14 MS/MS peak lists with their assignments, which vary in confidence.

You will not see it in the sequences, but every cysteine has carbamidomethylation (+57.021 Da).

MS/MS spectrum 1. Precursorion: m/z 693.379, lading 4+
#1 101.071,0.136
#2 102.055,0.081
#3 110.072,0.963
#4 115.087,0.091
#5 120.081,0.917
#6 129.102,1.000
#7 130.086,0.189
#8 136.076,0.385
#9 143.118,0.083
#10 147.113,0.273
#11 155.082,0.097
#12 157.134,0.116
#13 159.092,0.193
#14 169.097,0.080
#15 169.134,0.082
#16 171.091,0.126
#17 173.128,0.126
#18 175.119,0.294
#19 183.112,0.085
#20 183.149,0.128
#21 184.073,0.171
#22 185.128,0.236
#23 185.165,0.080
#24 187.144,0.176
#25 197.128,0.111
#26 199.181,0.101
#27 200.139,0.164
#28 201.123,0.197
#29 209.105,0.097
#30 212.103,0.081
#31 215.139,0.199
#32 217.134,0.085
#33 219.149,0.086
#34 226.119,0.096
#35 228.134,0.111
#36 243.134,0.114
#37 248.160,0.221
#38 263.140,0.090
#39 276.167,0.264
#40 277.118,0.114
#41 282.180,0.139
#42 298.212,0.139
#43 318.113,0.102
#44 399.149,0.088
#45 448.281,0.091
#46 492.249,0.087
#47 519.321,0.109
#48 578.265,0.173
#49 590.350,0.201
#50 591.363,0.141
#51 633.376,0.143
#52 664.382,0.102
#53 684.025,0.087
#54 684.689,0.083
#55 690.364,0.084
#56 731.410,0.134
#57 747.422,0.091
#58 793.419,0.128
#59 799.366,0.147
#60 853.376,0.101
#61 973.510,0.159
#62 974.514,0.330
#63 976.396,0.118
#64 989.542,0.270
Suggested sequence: KFEALAAHDALVHAHGALNTLAASLTK (very likely)
Fragment matches: 102.055 is imm E, 110.072 is imm H, 120.081 is imm F, 129.102 is y1-H2O, 130.086 is y1-NH3, 147.113 is y1, 248.160 is y2, 276.167 is b2, 448.281 is y4, 492.249 is b9++, 519.321 is y5, 590.350 is y6, 731.410 is b7

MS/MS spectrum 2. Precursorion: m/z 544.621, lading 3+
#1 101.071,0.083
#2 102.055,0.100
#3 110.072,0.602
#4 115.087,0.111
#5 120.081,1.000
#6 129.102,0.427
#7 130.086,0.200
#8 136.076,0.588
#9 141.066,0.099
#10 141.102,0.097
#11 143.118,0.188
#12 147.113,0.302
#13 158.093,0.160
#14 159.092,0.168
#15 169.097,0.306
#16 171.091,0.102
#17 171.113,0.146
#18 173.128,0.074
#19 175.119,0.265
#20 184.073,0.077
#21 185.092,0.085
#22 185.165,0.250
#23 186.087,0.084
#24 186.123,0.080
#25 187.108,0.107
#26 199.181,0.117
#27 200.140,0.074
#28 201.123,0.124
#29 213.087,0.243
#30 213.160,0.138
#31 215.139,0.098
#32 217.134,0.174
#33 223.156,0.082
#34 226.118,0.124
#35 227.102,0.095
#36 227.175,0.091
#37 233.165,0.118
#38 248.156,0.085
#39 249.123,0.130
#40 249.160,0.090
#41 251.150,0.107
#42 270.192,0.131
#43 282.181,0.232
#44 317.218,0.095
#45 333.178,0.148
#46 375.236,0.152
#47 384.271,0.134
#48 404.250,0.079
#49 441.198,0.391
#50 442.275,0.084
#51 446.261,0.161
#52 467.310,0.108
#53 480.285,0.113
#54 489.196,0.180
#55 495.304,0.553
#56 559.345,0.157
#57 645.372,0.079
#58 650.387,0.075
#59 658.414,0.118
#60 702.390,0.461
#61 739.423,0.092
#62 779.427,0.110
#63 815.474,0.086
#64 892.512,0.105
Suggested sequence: AATEPEFDIVIIGEK (very likely)
Fragment matches: 102.055 is imm E, 115.087 is a2, 120.081 is imm F, 129.102 is y1-H2O, 130.086 is y1-NH3, 147.113 is y1, 226.118 is b3-H2O, 333.178 is y3, 446.261 is y4, 489.196 is internal-PEFD, 559.345 is y5, 658.414 is y6

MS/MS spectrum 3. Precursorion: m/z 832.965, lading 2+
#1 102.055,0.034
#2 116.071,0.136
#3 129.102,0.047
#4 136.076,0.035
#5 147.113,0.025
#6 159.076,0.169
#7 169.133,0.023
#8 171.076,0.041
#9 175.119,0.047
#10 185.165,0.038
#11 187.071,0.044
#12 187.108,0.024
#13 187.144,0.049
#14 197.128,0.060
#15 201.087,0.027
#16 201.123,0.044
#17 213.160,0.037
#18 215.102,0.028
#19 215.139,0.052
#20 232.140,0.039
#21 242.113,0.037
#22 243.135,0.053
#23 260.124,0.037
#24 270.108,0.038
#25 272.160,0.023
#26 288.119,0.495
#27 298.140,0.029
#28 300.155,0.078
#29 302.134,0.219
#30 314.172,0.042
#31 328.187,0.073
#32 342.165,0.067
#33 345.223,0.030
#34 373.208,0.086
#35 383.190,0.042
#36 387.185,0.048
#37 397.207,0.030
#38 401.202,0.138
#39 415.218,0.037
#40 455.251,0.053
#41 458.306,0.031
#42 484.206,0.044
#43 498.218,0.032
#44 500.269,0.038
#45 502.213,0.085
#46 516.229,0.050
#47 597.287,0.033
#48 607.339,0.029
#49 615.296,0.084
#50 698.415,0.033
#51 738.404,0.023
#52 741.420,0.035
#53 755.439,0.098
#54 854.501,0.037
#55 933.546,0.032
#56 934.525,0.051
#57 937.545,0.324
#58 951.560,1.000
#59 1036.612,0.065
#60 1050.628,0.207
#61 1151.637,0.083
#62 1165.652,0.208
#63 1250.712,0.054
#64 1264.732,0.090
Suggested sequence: TGEIVDVPVGPE(me)LLGR (very likely)
Fragment matches: 102.055 is imm E, 159.076 is b2, 169.133 is internal-VP-CO, 175.119 is y1, 185.165 is internal-IV-CO, 187.071 is internal-GE, 187.108 is internal-VD-CO, 197.128 is internal-VP, 213.160 is internal-IV, 215.102 is internal-VD, 215.139 is internal-EI-CO, 232.140 is y2, 243.135 is internal-EI, 260.124 is a3, 270.108 is b3-H2O, 288.119 is b3, 298.140 is internal-GPE(me), 300.155 is internal-GEI, 314.172 is internal-VDV, 328.187 is internal-IVD, 345.223 is y3, 373.208 is a4, 383.190 is b4-H2O, 397.207 is internal-VGPE(me), 401.202 is b4, 458.306 is y4, 500.269 is b5, 597.287 is b6-H2O, 607.339 is internal-PVGPE(me)L, 615.296 is b6, 698.415 is y6, 738.404 is y7-NH3, 755.439 is y7, 854.501 is y8, 933.546 is y9-H2O, 934.525 is y9-NH3, 951.560 is y9, 1050.628 is y10, 1165.652 is y11, 1264.732 is y12

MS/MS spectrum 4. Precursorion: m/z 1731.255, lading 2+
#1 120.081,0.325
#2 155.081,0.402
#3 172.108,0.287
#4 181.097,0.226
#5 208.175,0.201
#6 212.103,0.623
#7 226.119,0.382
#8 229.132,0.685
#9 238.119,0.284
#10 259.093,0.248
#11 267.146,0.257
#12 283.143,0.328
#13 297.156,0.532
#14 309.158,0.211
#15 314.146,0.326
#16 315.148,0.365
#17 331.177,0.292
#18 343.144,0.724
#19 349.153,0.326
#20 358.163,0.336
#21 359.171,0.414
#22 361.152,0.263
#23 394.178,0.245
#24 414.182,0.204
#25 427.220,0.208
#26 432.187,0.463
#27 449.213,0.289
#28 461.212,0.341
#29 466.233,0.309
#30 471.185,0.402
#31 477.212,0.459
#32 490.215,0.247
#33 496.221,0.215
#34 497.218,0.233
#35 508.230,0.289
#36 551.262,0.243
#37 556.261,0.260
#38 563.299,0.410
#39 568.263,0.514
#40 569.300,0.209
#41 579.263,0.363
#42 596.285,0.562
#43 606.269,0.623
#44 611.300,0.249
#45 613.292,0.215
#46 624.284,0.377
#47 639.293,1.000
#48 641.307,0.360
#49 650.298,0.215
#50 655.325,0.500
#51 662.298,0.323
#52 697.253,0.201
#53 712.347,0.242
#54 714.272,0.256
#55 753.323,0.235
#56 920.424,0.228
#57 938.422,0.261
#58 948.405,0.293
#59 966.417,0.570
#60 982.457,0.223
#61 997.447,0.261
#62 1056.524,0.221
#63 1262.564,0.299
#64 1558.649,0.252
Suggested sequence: FYGAGGAPGGMPGAAPGGFPGGAPGSNDNEGPTVEEVD as its M+1 isotope (toss-up)
Fragment matches: 120.081 is imm F, 283.143 is a2, 496.221 is b5, 596.285 is a7, 606.269 is b7-H2O, 624.284 is b7, 938.422 is a11, 948.405 is b11-H2O, 966.417 is b11, 1262.564 is b15, 1558.649 is y15

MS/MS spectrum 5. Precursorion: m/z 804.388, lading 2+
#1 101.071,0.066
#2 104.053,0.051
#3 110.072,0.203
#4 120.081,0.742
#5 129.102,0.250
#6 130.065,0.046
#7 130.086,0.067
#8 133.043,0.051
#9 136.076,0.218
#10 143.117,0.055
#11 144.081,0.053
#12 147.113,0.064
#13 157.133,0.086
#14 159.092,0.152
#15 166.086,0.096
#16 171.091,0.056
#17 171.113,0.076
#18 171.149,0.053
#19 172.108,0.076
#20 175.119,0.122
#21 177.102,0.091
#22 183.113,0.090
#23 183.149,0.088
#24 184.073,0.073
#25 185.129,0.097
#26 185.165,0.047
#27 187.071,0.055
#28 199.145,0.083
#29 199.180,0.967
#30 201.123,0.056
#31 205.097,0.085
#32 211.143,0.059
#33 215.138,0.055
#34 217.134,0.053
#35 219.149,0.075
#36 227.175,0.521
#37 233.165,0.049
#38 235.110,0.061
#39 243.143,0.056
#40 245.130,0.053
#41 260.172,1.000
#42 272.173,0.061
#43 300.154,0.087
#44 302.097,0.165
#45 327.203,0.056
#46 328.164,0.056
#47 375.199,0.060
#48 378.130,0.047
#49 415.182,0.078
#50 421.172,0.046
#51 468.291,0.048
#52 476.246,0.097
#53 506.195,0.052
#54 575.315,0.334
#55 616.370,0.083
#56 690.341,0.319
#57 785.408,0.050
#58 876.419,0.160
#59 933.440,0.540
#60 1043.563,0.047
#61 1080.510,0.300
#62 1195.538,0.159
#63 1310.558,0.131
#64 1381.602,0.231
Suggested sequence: ILADDFGWDVTDAR(me) (toss-up) or ILADDFGWDVTD(me)AR (long shot)
Too few site-determining ions to place the modification firmly.
Fragment matches for the leading candidate: 120.081 is imm F, 157.133 is internal-LA-CO, 159.092 is imm W, 172.108 is y1-NH3, 177.102 is internal-FG-CO, 183.113 is internal-VT-H2O, 185.129 is internal-LA, 187.071 is internal-AD, 199.180 is a2, 201.123 is internal-VT, 205.097 is internal-FG, 227.175 is b2, 243.143 is y2-NH3, 260.172 is y2, 300.154 is internal-LAD, 302.097 is internal-ADD, 375.199 is y3, 378.130 is internal-DDF, 415.182 is internal-LADD, 476.246 is y4, 575.315 is y5, 690.341 is y6, 876.419 is y7, 933.440 is y8, 1080.510 is y9, 1195.538 is y10, 1310.558 is y11, 1381.602 is y12

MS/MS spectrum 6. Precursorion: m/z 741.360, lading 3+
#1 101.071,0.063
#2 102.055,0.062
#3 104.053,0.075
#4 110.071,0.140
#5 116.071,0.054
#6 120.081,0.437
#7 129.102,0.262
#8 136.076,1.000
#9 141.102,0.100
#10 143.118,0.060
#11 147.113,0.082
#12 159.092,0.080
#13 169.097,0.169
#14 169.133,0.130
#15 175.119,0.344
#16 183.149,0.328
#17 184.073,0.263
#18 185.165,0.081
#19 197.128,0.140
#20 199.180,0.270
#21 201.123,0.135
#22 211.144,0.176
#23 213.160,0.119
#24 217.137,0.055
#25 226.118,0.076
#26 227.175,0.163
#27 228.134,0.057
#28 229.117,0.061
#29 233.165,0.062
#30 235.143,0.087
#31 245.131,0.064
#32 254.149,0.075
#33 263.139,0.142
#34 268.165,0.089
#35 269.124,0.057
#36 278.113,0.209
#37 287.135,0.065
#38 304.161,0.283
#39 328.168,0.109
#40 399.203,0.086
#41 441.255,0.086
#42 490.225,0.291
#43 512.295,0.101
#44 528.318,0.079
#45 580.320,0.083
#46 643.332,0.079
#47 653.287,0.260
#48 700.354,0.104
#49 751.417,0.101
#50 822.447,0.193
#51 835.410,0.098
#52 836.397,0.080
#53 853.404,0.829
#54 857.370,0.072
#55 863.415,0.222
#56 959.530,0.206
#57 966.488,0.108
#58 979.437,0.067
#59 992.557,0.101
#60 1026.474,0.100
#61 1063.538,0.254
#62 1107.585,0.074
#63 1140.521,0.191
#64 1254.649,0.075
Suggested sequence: APVMLM(ox)GYYNPLLSYGEER as its M+3 isotope (likely) or APVMLMGYYNP(ox)LLSYGEER as its M+3 isotope (long shot)
Too few site-determining ions to place the modification firmly.
Fragment matches for the leading candidate: 102.055 is imm E, 104.053 is imm M, 136.076 is imm Y, 141.102 is a2, 169.097 is b2, 169.133 is internal-PV-CO, 175.119 is y1, 183.149 is internal-PL-CO, 197.128 is internal-PV, 199.180 is internal-LL-CO, 201.123 is internal-LS, 211.144 is internal-PL, 217.137 is internal-ML-CO, 227.175 is internal-LL, 245.131 is internal-ML, 268.165 is b3, 278.113 is internal-YN, 287.135 is y2-NH3, 304.161 is y2, 328.168 is internal-PVM, 399.203 is b4, 441.255 is internal-PVML, 490.225 is y4, 512.295 is b5, 653.287 is y5, 853.404 is y7, 966.488 is y8, 1063.538 is y9

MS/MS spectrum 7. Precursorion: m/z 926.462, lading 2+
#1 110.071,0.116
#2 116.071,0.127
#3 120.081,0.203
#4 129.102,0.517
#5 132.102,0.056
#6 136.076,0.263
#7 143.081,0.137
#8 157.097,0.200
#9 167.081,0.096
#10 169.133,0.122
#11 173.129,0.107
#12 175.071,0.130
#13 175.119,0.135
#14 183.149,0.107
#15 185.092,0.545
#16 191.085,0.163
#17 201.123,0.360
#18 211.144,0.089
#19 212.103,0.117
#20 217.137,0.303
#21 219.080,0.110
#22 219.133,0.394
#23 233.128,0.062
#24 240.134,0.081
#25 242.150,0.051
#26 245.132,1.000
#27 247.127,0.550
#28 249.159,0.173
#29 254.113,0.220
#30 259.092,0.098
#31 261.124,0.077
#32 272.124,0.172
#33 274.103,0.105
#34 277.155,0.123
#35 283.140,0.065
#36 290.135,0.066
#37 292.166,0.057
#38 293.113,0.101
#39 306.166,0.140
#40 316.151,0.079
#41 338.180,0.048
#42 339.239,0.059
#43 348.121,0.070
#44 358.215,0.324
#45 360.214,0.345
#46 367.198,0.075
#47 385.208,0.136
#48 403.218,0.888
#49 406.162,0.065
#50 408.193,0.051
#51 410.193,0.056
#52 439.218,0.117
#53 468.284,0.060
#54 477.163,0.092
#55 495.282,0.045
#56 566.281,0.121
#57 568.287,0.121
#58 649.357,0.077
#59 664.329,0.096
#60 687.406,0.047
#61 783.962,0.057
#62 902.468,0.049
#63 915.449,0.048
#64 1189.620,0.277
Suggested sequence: unassigned

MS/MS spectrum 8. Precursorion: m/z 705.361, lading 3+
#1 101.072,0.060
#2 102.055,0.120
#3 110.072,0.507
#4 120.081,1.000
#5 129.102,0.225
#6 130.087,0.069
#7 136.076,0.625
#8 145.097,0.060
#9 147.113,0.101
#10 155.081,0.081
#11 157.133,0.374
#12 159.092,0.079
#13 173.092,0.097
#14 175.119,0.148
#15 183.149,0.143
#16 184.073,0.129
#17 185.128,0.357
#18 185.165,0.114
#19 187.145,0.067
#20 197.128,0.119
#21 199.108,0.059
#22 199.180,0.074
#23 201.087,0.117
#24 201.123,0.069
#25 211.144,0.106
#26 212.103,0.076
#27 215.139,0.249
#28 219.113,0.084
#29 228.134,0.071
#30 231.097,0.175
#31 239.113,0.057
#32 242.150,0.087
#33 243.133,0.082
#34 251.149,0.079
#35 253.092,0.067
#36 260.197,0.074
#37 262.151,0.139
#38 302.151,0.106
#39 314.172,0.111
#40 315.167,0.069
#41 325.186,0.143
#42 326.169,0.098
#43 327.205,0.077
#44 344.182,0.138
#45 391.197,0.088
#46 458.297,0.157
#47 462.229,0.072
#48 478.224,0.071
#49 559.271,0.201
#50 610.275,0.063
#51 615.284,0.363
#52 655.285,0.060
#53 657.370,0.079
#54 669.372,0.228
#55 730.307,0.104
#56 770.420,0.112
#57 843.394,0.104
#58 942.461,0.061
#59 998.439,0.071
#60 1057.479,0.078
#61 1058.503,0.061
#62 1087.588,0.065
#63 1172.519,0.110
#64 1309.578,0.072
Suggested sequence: GPAPLN(deam)LEIPLYEFPEEGK (long shot)
Fragment matches: 102.055 is imm E, 120.081 is imm F, 129.102 is y1-H2O, 130.087 is y1-NH3, 136.076 is imm Y, 147.113 is y1, 155.081 is b2, 315.167 is y3-H2O, 326.169 is internal-PLN(deam), 559.271 is y5, 998.439 is y8

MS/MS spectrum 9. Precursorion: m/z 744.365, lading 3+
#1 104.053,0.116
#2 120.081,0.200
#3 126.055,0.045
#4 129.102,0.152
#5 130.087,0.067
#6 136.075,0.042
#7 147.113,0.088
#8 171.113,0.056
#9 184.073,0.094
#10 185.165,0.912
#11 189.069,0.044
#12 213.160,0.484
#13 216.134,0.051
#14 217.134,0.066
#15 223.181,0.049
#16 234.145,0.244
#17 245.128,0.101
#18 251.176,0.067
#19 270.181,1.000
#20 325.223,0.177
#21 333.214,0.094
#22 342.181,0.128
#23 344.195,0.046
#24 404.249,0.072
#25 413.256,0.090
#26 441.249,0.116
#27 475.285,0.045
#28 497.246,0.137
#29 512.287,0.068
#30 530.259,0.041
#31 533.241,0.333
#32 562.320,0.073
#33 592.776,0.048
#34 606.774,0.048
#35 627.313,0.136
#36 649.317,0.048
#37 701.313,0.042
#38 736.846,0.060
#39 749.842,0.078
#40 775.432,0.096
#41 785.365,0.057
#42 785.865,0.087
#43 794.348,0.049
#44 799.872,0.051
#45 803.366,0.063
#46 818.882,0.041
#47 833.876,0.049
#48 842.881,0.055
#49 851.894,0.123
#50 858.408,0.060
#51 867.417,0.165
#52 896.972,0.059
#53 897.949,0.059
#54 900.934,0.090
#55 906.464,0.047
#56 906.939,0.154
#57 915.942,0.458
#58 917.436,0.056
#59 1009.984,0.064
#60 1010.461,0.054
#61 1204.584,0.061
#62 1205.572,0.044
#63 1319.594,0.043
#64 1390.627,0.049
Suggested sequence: VLGMPPFVADFLMGGVSAAVSK with a calcium ion in place of two protons (+37.947 Da) (unlocalised) (very likely)
Fragment matches: 104.053 is imm M, 120.081 is imm F, 129.102 is y1-H2O, 130.087 is y1-NH3, 147.113 is y1, 171.113 is internal-LG, 185.165 is a2, 189.069 is internal-GM, 213.160 is b2, 216.134 is y2-H2O, 217.134 is internal-PF-CO, 234.145 is y2, 245.128 is internal-PF, 270.181 is b3, 333.214 is y3, 342.181 is internal-PPF, 344.195 is internal-PFV, 404.249 is y4, 441.249 is internal-PPFV, 475.285 is y5, 512.287 is internal-PPFVA, 562.320 is y6, 736.846 is y15-NH3++, 775.432 is y9, 818.882 is y16++, 858.408 is y17-H2O++, 867.417 is y17++, 906.464 is y10, 906.939 is y18-H2O++, 915.942 is y18++, 1009.984 is y20++, 1319.594 is y13, 1390.627 is y14

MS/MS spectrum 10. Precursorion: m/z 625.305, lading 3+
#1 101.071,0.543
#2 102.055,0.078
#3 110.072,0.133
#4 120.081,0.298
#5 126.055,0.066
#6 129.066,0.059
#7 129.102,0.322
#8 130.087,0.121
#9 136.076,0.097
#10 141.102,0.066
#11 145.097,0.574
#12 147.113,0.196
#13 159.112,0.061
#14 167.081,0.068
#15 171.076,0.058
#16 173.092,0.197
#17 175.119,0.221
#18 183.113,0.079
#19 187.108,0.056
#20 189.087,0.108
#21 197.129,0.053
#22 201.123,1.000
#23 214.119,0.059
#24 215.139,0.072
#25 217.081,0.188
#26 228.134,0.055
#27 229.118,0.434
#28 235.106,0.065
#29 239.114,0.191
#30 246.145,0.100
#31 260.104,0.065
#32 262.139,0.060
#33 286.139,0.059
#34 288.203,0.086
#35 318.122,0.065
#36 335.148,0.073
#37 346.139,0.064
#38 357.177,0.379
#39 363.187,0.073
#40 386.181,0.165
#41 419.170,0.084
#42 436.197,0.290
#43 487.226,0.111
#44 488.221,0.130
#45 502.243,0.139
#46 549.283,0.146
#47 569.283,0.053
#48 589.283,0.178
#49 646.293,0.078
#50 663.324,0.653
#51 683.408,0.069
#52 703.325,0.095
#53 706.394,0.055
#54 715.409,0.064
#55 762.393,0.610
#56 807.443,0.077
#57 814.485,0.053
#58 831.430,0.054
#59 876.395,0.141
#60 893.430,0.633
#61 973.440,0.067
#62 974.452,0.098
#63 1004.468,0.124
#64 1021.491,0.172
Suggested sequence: TASEIDFEFKNPESEK as its M+3 isotope (very likely)
Fragment matches: 102.055 is imm E, 120.081 is imm F, 129.102 is y1-H2O, 130.087 is y1-NH3, 145.097 is a2, 147.113 is y1, 173.092 is b2, 286.139 is y5-H2O++, 363.187 is y3, 589.283 is y5, 703.325 is y6

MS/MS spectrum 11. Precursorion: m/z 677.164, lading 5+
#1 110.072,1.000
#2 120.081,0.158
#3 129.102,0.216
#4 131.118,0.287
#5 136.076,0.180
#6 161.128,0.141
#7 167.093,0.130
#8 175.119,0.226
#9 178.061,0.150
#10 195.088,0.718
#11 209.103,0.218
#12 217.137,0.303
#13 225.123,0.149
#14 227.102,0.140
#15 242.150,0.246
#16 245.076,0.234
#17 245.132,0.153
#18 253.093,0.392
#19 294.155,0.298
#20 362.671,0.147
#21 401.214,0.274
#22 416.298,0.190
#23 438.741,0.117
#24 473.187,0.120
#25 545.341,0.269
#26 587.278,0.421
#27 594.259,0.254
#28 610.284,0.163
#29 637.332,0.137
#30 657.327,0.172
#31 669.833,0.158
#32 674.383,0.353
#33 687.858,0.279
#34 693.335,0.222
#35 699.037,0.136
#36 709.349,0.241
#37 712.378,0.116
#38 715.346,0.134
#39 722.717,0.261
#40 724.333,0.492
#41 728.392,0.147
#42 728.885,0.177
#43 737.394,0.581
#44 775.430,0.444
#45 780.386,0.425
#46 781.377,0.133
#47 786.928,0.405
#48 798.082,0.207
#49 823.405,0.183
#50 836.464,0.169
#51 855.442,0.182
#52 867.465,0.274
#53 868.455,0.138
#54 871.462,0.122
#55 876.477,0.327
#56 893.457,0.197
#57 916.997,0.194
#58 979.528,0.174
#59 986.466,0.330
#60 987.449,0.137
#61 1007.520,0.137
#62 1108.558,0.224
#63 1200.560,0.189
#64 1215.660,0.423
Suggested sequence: HDNGAVVPLRVDTVVVSAQHAPEITTEELRK as its M+1 isotope (near certain)
Fragment matches: 110.072 is imm H, 129.102 is y1-H2O, 209.103 is internal-HA, 227.102 is internal-PE, 253.093 is b2, 416.298 is y3, 438.741 is y7++, 545.341 is y4, 594.259 is b6, 637.332 is b12++, 674.383 is y5, 687.858 is b13++, 693.335 is b7, 699.037 is b20+++, 712.378 is y12++, 722.717 is b21+++, 728.392 is b14-H2O++, 728.885 is b14-NH3++, 737.394 is b14++, 775.430 is y6, 786.928 is b15++, 798.082 is b23+++, 836.464 is b16++, 855.442 is y15++, 871.462 is b17-NH3++, 876.477 is y7, 979.528 is b19++, 1215.660 is y10

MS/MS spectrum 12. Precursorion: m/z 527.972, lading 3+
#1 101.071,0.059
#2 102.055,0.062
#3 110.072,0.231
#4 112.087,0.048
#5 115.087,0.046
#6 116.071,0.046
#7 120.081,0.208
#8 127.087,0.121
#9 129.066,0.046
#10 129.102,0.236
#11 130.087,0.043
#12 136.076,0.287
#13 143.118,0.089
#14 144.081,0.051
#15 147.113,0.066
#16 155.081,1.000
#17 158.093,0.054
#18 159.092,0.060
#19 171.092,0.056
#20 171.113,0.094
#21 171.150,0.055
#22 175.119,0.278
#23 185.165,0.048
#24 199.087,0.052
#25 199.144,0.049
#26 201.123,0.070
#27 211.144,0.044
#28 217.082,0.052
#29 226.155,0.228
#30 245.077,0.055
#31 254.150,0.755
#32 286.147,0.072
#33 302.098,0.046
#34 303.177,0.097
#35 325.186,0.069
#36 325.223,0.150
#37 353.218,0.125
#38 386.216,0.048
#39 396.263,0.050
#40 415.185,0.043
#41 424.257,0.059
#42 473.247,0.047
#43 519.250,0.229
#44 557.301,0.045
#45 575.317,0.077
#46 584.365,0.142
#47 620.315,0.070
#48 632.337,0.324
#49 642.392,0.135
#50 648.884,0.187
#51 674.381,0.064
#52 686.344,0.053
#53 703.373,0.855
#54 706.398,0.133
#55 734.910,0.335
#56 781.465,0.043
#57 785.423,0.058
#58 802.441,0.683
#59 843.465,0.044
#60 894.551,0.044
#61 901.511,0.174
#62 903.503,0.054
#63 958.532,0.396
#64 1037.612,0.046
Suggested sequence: LGDEIE(me)IRPGIVTR (long shot)
Fragment matches: 102.055 is imm E, 112.087 is imm R-NH3, 143.118 is a2, 158.093 is y1-NH3, 171.113 is b2, 175.119 is y1, 415.185 is b4, 584.365 is y10++, 642.392 is y6, 648.884 is y11++, 706.398 is y12++, 734.910 is y13++, 781.465 is y7-NH3, 894.551 is y8-NH3, 1037.612 is y9-NH3

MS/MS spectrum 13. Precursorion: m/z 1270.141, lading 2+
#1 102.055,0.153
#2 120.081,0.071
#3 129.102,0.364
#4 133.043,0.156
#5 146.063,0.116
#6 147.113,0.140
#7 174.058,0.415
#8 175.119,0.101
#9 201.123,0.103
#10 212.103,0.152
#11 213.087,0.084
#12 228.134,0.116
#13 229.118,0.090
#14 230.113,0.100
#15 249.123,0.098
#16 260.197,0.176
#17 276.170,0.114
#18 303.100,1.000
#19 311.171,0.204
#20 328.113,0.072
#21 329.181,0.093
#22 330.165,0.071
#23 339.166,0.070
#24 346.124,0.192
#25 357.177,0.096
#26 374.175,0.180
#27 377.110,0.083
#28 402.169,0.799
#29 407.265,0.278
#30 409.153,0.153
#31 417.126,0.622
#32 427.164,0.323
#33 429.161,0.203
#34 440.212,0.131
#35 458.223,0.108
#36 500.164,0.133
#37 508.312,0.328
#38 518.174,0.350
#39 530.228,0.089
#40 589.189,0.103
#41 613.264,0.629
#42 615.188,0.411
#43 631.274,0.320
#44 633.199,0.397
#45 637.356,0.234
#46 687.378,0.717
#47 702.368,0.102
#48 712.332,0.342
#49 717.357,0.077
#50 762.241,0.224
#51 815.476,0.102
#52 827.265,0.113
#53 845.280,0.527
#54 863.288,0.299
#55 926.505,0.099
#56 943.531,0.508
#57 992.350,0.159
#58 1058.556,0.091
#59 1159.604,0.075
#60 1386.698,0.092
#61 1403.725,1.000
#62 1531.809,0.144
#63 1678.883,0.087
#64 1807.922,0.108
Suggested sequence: M(ox)E(me)VQTVE(me)FKPFTDQKPGTSGLR (long shot)
Fragment matches: 120.081 is imm F, 175.119 is y1, 311.171 is internal-VQT-H2O, 329.181 is internal-VQT, 687.378 is y7, 702.368 is y13++, 717.357 is internal-PFTDQK, 815.476 is y8, 926.505 is y9-NH3, 943.531 is y9, 1058.556 is y10, 1159.604 is y11, 1386.698 is y13-NH3, 1403.725 is y13, 1531.809 is y14, 1678.883 is y15

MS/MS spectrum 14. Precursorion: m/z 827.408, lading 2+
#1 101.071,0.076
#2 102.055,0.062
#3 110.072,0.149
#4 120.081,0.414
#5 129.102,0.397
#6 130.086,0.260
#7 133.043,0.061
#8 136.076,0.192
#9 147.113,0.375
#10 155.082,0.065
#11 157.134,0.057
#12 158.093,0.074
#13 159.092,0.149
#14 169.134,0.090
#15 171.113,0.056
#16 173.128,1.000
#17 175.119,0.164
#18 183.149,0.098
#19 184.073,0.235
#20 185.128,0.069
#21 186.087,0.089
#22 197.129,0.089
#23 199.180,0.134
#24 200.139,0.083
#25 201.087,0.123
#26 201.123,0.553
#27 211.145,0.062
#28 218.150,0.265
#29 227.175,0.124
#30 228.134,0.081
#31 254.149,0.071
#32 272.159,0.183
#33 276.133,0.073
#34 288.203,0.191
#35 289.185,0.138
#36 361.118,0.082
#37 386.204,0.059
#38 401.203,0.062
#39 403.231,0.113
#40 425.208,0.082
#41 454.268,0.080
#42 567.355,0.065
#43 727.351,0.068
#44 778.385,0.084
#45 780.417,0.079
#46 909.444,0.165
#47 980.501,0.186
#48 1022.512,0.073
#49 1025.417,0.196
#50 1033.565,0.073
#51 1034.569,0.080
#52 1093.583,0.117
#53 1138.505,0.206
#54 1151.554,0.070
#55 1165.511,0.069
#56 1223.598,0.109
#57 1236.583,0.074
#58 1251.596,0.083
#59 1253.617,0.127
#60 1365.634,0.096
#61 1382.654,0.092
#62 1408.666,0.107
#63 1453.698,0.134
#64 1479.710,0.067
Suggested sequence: SIAECLAEELINAAK with a sodium ion in place of a proton (+21.982 Da); the site is not settled (very likely)
Fragment matches: 102.055 is imm E, 129.102 is y1-H2O, 130.086 is y1-NH3, 133.043 is imm C(cam), 147.113 is y1, 157.134 is internal-IA-CO, 158.093 is internal-NA-CO, 173.128 is a2, 185.128 is internal-IA, 186.087 is internal-NA, 199.180 is internal-LI-CO, 200.139 is y2-H2O, 201.087 is internal-AE, 201.123 is b2, 218.150 is y2, 227.175 is internal-LI, 228.134 is internal-IN, 254.149 is b3-H2O, 272.159 is b3, 289.185 is y3, 361.118 is internal-AEC, 386.204 is y4-NH3, 401.203 is b4, 403.231 is y4, 727.351 is y13++, 780.417 is y7, 980.501 is y9, 1025.417 is b9, 1093.583 is y10, 1138.505 is b10, 1223.598 is a11, 1236.583 is y11-NH3, 1251.596 is b11, 1253.617 is y11, 1365.634 is b12, 1382.654 is y12, 1453.698 is y13

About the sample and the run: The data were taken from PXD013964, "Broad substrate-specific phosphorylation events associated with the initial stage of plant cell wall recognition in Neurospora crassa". Source species: Neurospora crassa. The peptides come from proteins digested with trypsin. Measured on Q Exactive.